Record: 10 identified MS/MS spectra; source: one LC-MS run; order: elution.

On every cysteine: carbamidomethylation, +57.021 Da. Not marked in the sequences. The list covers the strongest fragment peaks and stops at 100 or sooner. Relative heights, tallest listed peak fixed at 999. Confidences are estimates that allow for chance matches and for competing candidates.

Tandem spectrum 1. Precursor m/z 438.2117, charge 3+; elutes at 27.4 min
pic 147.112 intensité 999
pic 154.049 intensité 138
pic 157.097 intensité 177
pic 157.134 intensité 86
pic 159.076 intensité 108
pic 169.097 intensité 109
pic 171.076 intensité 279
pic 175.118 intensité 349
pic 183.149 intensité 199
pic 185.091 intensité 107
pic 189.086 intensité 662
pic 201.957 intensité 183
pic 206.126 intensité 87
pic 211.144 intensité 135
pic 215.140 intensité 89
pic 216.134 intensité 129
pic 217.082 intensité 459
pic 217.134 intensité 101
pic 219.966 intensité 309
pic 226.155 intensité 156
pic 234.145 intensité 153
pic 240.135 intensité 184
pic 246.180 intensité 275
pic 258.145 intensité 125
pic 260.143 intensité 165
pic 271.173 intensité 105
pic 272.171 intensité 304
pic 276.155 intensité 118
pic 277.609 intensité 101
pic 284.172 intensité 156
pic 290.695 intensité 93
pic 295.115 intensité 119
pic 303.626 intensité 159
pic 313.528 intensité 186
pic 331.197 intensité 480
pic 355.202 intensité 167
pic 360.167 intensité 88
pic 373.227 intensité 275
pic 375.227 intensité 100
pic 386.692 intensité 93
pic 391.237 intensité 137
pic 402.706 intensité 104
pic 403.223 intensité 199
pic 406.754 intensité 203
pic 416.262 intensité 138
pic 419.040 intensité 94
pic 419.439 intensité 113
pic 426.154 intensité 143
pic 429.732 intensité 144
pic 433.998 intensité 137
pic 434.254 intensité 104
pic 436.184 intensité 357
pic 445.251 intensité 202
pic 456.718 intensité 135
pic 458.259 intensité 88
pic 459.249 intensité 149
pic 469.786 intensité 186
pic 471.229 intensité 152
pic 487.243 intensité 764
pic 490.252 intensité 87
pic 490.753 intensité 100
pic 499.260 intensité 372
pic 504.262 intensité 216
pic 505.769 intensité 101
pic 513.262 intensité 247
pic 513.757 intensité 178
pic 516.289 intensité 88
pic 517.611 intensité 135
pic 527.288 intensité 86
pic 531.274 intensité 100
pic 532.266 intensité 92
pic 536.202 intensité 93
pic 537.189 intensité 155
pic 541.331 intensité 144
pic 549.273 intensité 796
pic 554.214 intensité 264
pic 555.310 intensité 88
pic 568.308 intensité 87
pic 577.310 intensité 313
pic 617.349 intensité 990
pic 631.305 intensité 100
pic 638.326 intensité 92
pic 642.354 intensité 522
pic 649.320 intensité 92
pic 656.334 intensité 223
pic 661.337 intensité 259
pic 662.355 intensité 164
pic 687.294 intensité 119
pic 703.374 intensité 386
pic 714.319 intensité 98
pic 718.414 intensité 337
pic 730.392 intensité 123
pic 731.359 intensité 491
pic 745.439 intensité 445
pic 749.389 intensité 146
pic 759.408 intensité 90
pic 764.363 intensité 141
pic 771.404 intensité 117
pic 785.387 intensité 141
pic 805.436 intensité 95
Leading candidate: QHCQPLICEK
Conf.: probable, 90%
Matched peaks: {"y1": 147.112, "y2-H2O": 258.145, "y2": 276.155, "b4^2+": 277.609, "b3": 426.154, "y3": 436.184, "b4-H2O": 536.202, "b4-NH3": 537.189, "y4": 549.273, "b4": 554.214, "y5": 662.355, "y6": 759.408}

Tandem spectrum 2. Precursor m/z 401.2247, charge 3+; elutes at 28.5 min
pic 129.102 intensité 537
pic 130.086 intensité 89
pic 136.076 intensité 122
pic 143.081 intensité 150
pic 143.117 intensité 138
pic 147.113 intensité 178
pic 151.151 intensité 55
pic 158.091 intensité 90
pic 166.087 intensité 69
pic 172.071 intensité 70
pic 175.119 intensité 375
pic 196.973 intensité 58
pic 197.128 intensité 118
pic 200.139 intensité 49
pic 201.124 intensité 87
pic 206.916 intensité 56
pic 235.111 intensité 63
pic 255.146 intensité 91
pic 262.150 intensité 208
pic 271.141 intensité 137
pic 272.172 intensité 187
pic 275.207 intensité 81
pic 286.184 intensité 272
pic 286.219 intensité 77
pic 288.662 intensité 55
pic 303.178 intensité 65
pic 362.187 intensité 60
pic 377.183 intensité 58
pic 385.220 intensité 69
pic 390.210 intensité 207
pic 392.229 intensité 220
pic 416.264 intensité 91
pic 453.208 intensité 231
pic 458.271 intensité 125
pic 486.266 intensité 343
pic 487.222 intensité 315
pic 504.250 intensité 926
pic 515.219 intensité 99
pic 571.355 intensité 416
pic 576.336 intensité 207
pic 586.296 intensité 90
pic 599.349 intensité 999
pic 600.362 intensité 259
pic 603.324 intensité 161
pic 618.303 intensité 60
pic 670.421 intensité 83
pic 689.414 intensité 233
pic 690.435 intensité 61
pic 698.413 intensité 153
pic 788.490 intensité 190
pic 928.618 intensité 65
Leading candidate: IRESLVNQSR
Conf.: confident, 99%
Matched peaks: {"y1-NH3": 158.091, "y1": 175.119, "internal SL": 201.124, "y2": 262.150, "y3": 390.210, "a4": 458.271, "b4": 486.266, "y4-NH3": 487.222, "y4": 504.250, "a5": 571.355, "y5-NH3": 586.296, "b5": 599.349, "y5": 603.324, "a6": 670.421, "b6": 698.413}

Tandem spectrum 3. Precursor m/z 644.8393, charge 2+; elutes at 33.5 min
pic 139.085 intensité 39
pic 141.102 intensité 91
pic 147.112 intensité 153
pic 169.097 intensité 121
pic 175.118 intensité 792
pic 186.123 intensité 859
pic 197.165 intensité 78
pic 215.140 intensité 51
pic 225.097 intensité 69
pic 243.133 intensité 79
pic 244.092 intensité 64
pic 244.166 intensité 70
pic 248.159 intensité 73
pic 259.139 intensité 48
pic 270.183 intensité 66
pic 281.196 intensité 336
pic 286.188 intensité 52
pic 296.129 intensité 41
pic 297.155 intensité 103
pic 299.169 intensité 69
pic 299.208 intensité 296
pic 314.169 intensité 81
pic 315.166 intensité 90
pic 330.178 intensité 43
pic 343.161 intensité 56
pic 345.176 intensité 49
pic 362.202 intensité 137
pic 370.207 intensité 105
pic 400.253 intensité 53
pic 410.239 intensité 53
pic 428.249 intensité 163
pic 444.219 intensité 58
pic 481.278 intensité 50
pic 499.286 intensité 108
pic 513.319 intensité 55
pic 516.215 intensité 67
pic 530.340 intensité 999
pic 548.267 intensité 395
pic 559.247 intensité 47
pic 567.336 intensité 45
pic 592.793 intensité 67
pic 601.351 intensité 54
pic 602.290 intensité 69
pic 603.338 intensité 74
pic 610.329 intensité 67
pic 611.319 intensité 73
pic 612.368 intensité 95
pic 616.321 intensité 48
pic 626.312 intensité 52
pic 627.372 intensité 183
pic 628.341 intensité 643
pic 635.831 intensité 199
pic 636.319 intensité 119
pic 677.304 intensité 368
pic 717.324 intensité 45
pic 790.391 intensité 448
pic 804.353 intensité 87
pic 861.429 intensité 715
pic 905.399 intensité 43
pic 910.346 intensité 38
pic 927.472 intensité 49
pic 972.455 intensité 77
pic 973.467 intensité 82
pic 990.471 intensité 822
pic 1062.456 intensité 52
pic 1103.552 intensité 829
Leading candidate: GKLEALEGENTK
Conf.: confident, 99%
Matched peaks: {"y1": 147.112, "b2-NH3": 169.097, "b2": 186.123, "internal LE-CO": 215.140, "internal LE": 243.133, "internal EN": 244.092, "y2": 248.159, "b3-H2O": 281.196, "b3": 299.208, "internal LEA": 314.169, "y3-NH3": 345.176, "y3": 362.202, "a4": 400.253, "b4-H2O": 410.239, "b4": 428.249, "b5-H2O": 481.278, "b5": 499.286, "y5": 548.267, "b6": 612.368, "precursor-H2O^2+": 635.831, "precursor-NH3^2+": 636.319, "y6": 677.304, "y7": 790.391, "y8": 861.429, "b9": 927.472, "y9-H2O": 972.455, "y9-H2O M+1": 973.467, "y9": 990.471, "y10": 1103.552}

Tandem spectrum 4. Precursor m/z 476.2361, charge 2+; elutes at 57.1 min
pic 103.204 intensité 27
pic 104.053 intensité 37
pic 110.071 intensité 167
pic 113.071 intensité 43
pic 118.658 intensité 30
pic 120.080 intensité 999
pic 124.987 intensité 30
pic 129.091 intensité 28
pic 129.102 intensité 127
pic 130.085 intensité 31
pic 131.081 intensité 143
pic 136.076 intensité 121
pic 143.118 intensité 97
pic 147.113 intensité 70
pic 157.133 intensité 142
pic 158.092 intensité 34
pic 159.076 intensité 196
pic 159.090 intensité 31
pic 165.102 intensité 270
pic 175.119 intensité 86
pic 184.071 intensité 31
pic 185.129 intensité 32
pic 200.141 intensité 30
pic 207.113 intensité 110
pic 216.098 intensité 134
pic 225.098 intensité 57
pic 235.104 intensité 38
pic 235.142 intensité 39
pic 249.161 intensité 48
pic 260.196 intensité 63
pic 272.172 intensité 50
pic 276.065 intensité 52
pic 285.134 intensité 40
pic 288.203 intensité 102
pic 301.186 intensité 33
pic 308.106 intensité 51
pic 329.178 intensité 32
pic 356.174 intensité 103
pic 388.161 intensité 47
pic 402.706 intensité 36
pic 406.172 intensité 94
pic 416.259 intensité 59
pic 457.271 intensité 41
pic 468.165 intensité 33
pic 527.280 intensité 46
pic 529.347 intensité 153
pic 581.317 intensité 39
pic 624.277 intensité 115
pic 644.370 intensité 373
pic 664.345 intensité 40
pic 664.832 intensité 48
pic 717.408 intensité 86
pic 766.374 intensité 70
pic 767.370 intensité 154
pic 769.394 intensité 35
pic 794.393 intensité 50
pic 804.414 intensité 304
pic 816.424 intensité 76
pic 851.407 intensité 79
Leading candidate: FCDIQIR
Conf.: confident, 99%
Matched peaks: {"immonium F": 120.080, "y1-NH3": 158.092, "y1": 175.119, "y2": 288.203, "b2": 308.106, "y6^2+": 402.706, "y3": 416.259, "y4": 529.347, "y5": 644.370}

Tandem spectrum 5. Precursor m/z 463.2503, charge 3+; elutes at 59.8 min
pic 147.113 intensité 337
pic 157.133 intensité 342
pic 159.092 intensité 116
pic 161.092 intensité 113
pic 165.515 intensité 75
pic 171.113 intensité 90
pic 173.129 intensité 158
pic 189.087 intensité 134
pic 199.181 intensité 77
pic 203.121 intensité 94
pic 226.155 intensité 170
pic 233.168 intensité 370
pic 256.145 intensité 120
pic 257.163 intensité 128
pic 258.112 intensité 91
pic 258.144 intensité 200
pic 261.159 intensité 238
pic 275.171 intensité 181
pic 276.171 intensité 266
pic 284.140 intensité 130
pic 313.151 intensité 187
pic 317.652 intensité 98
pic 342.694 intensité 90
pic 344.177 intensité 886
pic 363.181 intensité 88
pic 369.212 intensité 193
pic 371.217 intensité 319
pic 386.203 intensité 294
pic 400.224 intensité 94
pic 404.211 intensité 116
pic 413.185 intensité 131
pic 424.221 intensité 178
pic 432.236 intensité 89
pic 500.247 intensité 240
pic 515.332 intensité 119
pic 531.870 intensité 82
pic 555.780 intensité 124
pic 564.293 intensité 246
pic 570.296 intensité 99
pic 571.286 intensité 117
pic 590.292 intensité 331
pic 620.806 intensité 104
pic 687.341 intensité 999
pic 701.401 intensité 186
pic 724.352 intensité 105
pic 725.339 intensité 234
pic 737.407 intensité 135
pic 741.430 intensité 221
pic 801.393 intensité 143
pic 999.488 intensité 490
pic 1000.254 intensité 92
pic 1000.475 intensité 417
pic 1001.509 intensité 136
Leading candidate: LFKPTNPWEQK
Conf.: confident, 99%
Matched peaks: {"y1": 147.113, "immonium W": 159.092, "internal KP": 226.155, "a2": 233.168, "internal PW-CO": 256.145, "y2-H2O": 257.163, "y2-NH3": 258.144, "b2": 261.159, "y2": 275.171, "internal FK": 276.171, "internal PW": 284.140, "internal PTN": 313.151, "b6-NH3^2+": 342.694, "y5^2+": 344.177, "y3-H2O": 386.203, "y3": 404.211, "y8^2+": 500.247, "y9-NH3^2+": 555.780, "y9^2+": 564.293, "y4": 590.292, "y5": 687.341, "b6": 701.401, "y6": 801.393, "y8": 999.488}

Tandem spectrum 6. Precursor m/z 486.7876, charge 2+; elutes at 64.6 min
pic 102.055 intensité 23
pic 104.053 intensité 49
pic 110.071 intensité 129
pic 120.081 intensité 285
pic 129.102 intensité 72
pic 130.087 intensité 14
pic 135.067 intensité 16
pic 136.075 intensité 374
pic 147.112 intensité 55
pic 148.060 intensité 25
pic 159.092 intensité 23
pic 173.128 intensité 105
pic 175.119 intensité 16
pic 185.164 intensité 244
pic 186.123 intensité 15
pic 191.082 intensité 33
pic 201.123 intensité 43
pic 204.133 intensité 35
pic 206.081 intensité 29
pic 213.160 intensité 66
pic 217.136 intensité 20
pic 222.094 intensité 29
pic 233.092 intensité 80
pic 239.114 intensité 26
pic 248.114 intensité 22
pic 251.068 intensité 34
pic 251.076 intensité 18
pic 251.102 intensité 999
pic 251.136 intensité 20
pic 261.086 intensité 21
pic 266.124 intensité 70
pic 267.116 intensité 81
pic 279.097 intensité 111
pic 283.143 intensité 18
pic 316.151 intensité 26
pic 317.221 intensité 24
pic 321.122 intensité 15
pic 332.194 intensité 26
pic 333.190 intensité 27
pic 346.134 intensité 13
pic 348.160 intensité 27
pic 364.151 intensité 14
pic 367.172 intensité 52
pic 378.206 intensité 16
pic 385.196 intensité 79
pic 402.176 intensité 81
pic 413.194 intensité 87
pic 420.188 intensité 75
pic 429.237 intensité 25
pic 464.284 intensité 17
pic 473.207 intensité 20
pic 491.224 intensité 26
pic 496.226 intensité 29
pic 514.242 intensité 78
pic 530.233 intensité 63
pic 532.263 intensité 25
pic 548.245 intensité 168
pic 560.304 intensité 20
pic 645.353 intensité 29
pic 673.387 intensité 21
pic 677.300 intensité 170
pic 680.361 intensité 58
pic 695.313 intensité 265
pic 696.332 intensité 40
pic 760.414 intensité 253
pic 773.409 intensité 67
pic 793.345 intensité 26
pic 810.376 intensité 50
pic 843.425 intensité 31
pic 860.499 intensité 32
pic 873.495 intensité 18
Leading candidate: VISLDIQGK
Conf.: probable, 90%
Matched peaks: {"y1-H2O": 129.102, "y1-NH3": 130.087, "y1": 147.112, "a2": 185.164, "y2-H2O": 186.123, "y2": 204.133, "b2": 213.160, "y3": 332.194, "y5": 560.304, "y6": 673.387, "y7": 760.414, "y8": 873.495}

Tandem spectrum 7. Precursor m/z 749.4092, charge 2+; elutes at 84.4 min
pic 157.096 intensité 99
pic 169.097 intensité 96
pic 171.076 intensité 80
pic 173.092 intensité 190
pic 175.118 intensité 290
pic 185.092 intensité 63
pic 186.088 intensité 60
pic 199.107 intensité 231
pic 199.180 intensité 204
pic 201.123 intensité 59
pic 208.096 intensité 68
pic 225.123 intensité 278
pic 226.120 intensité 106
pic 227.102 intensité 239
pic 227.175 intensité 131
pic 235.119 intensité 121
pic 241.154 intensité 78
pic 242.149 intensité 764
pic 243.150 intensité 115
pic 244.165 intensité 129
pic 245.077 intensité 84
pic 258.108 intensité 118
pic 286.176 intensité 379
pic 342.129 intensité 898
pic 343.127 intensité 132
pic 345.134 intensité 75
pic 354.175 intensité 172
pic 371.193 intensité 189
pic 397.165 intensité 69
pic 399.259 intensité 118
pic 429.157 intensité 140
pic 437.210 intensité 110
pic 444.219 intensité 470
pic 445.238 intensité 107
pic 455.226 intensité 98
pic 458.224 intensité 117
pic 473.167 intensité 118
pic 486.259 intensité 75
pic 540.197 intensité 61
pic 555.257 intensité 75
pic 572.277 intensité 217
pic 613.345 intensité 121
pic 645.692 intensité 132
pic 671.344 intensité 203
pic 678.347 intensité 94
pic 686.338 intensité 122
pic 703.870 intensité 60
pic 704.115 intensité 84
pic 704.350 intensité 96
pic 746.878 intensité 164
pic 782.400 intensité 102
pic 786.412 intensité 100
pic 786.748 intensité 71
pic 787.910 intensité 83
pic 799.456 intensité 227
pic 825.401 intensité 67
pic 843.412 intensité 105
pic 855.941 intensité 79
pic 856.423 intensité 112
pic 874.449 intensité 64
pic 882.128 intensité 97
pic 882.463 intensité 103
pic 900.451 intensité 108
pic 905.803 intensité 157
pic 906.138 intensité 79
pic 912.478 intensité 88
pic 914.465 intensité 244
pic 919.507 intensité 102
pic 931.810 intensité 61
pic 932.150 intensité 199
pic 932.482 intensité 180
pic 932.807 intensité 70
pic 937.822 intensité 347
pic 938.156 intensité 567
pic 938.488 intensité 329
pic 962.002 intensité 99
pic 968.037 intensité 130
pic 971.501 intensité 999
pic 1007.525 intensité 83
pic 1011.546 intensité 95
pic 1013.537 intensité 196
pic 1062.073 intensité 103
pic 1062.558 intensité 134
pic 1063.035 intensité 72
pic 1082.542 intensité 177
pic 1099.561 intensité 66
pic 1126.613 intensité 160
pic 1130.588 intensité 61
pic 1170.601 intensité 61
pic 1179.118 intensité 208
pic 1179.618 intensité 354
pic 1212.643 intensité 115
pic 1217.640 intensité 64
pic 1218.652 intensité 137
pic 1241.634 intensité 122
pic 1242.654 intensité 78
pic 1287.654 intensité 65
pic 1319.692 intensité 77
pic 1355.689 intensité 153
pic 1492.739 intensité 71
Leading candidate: TAILQPGIAEDLEK
Conf.: probable, 90%
Matched peaks: {"b2": 173.092, "b3": 286.176, "b4": 399.259, "y9^2+": 486.259, "y6-H2O": 686.338, "y6": 704.350, "y8": 874.449, "y9": 971.501, "y10-NH3": 1082.542, "y10": 1099.561, "y11": 1212.643}
Looks chimeric with: LQESPEDMPAGQTPHTVVLFAHNDLVDKVQPGDR/5 at m/z 748.97, with y1 175.118, b2 242.149, b3 371.193, y4 444.219, b4 458.224, y5 572.277, y6 671.344, y8 914.465, y9 1013.537, y10 1126.613, y12 1355.689, y13 1492.739

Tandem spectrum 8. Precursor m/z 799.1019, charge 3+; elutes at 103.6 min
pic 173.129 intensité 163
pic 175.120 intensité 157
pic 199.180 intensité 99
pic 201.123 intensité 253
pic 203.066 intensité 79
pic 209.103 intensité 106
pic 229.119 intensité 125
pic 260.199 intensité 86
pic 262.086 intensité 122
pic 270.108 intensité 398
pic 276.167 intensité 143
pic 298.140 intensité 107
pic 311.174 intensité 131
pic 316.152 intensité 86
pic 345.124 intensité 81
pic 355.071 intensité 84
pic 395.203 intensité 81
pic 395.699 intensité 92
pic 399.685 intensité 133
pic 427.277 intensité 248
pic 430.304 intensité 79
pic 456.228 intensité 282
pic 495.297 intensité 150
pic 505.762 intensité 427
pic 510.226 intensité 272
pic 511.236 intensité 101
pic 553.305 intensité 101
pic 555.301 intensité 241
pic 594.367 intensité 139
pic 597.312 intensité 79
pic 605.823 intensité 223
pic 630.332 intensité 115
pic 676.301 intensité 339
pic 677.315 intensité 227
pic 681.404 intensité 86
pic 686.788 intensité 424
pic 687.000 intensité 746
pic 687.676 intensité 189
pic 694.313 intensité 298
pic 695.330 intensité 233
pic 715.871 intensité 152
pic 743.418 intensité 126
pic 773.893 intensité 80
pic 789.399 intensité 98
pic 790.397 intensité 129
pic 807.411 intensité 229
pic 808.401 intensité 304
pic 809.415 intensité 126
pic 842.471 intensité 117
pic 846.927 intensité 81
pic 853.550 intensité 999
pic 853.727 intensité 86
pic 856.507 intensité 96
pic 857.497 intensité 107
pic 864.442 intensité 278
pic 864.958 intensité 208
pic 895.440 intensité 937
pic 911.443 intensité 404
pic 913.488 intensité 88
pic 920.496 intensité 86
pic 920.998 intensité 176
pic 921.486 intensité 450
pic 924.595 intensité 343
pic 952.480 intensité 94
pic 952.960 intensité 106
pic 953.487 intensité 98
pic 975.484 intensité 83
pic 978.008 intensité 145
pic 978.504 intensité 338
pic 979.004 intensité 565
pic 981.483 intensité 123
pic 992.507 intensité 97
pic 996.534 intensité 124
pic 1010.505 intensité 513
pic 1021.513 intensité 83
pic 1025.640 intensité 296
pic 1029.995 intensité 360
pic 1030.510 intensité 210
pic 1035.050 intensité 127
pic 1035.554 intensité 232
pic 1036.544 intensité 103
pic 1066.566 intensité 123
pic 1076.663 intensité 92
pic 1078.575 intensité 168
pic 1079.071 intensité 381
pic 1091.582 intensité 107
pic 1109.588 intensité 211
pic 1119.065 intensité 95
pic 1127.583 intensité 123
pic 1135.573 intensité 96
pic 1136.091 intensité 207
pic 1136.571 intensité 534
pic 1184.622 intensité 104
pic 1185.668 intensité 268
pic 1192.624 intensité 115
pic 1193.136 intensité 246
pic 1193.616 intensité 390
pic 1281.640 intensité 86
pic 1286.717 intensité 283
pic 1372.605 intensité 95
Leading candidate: (ac)-ASEKPQDLVVTCTAPVNIAVIK
Conf.: confident, 99%
Matched peaks: {"y2": 260.199, "internal PVN": 311.174, "b7^2+": 399.685, "y8^2+": 427.277, "y4": 430.304, "b8^2+": 456.228, "internal PVNIA": 495.297, "b9^2+": 505.762, "b10^2+": 555.301, "b11-NH3^2+": 597.312, "b11^2+": 605.823, "b12-NH3^2+": 677.315, "y8": 853.550, "b8": 911.443, "y9": 924.595, "b9-H2O": 992.507, "b9": 1010.505, "y10": 1025.640, "b10-H2O": 1091.582, "b10": 1109.588, "y11": 1185.668, "b11-H2O": 1192.624, "b11-NH3": 1193.616, "y12": 1286.717}

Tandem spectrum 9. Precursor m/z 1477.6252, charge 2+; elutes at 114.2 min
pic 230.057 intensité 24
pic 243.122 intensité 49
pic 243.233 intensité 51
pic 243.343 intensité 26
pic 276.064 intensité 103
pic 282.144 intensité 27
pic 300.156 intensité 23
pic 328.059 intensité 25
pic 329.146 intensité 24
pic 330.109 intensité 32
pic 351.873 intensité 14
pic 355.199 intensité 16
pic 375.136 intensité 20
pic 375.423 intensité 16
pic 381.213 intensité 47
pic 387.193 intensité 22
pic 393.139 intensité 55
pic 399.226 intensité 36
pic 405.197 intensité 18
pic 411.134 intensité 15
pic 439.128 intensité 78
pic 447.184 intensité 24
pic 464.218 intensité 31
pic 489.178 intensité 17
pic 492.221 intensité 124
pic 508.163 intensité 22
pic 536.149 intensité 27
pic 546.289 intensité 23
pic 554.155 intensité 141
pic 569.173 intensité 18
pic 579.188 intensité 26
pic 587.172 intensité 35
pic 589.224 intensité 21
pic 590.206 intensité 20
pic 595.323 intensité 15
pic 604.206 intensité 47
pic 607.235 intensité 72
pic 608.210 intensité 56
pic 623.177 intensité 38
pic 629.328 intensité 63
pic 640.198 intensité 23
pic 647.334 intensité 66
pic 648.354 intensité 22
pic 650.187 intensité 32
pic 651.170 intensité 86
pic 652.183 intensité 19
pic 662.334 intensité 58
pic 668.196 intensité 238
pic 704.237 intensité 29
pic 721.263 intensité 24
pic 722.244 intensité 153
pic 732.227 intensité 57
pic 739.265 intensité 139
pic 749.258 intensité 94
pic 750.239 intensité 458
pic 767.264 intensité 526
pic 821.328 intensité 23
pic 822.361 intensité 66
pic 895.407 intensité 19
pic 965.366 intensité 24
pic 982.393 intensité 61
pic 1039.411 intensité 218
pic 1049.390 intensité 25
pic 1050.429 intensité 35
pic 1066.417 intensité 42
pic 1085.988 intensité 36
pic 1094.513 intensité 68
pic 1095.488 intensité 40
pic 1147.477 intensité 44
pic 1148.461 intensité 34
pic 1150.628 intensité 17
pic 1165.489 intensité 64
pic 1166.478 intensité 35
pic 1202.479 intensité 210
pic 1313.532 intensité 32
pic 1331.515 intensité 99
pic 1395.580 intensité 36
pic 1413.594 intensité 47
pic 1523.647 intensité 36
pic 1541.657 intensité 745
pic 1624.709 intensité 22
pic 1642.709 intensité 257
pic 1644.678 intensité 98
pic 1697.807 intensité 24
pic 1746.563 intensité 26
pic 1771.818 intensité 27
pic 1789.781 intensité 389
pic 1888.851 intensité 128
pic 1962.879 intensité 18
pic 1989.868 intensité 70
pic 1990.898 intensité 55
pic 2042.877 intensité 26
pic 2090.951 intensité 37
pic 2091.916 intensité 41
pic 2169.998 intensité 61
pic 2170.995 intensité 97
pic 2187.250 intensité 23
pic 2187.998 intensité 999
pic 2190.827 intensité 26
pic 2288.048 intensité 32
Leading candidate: CDYDNVPTTVFTPLEYGCCGLSEEK
Conf.: confident, 99%
Matched peaks: {"b2": 276.064, "internal PTT-H2O": 282.144, "internal PTT": 300.156, "internal DNV": 329.146, "y3-H2O": 387.193, "internal YDN": 393.139, "y3": 405.197, "a3": 411.134, "b3": 439.128, "y4": 492.221, "internal DYDN": 508.163, "b4-H2O": 536.149, "internal PTTVF": 546.289, "b4": 554.155, "a5": 640.198, "internal PTTVFT": 647.334, "b5-H2O": 650.187, "b5-NH3": 651.170, "y6": 662.334, "b5": 668.196, "a6": 739.265, "b6-H2O": 749.258, "b6-NH3": 750.239, "b6": 767.264, "y7": 822.361, "y15^2+": 895.407, "b8": 965.366, "y8": 982.393, "y9": 1039.411, "b9-NH3": 1049.390, "b9": 1066.417, "y19-NH3^2+": 1085.988, "y19^2+": 1094.513, "b10-H2O": 1147.477, "b10-NH3": 1148.461, "b10": 1165.489, "y10": 1202.479, "y11-H2O": 1313.532, "y11": 1331.515, "b12-H2O": 1395.580, "b12": 1413.594, "y13-H2O": 1523.647, "y13": 1541.657, "y14-H2O": 1624.709, "y14": 1642.709, "y15": 1789.781, "y16": 1888.851, "y17": 1989.868, "y18": 2090.951, "y19-H2O": 2169.998, "y19-NH3": 2170.995, "y19": 2187.998}

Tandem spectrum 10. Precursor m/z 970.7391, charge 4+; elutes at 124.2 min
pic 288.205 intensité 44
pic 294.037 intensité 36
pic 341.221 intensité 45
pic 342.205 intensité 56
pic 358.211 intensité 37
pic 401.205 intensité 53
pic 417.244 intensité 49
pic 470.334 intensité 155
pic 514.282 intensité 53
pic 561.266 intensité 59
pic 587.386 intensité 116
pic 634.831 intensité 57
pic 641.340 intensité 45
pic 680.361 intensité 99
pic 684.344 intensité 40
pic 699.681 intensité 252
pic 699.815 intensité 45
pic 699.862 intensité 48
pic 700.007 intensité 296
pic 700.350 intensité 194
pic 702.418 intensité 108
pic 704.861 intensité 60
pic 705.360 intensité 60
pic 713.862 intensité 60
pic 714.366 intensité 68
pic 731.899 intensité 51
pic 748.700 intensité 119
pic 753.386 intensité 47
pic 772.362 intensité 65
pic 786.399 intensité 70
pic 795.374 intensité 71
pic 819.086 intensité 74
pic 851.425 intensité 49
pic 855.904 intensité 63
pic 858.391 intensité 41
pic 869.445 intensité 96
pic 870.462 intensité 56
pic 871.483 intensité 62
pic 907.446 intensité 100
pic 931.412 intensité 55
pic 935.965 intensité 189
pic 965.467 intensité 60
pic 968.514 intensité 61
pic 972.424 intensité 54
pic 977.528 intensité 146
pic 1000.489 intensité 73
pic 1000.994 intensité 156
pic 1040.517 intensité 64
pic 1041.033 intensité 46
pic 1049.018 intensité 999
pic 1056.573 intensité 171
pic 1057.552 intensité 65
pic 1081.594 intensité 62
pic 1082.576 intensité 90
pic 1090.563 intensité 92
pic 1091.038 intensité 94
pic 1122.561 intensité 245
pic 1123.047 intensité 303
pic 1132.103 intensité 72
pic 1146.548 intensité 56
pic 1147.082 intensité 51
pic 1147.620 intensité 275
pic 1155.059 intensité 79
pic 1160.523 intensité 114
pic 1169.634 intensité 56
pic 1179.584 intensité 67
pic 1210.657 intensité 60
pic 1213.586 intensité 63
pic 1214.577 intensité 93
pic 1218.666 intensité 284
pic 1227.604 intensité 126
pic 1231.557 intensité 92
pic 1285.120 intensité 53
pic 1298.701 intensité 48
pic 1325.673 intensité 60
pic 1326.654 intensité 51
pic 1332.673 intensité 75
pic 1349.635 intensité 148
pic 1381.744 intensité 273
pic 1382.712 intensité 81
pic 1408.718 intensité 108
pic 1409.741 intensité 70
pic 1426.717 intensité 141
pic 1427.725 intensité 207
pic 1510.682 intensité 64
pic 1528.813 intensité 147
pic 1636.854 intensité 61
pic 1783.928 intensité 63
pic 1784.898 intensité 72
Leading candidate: EVLSGFHVVLEDTPLFPEGGGQPDDRGTIDDISVLR
Conf.: confident, 99%
Matched peaks: {"y2": 288.205, "b3": 342.205, "internal PLF": 358.211, "y5": 587.386, "y12^2+": 680.361, "y20^3+": 699.681, "y6": 702.418, "b13-H2O^2+": 704.861, "b13-H2O^2+ M+1": 705.360, "b13^2+": 713.862, "b13^2+ M+1": 714.366, "y21^3+": 748.700, "b14-H2O^2+": 753.386, "y14^2+": 786.399, "b8-H2O": 851.425, "b8": 869.445, "y17^2+": 907.446, "y18^2+": 935.965, "b9": 968.514, "y19^2+": 1000.489, "y19^2+ M+1": 1000.994, "y20-NH3^2+": 1040.517, "y20^2+": 1049.018, "b10": 1081.594, "b21^2+": 1091.038, "y21^2+": 1122.561, "b22-NH3^2+": 1146.548, "b22^2+": 1155.059, "b11": 1210.657, "y23^2+": 1227.604, "b12": 1325.673, "y25-H2O^2+": 1326.654, "b13-H2O": 1408.718, "b13": 1426.717, "b13 M+1": 1427.725, "b15": 1636.854, "b16": 1783.928}

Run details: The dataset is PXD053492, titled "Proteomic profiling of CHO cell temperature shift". The sample analysed here came from Cricetulus griseus. Experimental condition: strain: CHO-K1 (monoclonal antibody producing); material: cells; medium: SFM-II; treatment: 37 °C (no shift). The protein sample was treated with trypsin for digestion. Fragmentation: HCD; instrument: Orbitrap Eclipse.